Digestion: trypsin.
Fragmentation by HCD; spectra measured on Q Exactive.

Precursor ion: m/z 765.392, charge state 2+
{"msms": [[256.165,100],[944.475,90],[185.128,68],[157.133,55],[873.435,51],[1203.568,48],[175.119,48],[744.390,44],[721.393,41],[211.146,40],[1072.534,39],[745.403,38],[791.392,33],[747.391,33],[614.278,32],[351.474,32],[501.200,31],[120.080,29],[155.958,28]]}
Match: ALAAMQAELNDNLR
Conf.: confident
Could also be: -
Formula: C63H108N20O22S
Theoretical neutral mass: 1528.7668 Da
Bond coverage: 8 of 13
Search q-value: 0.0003
Ion assignments:
175.119 y1
744.390 y6
873.435 y7
944.475 y8
1072.534 y9
1203.568 y10
185.128 b2
256.165 b3
614.278 y5-17
157.133 a2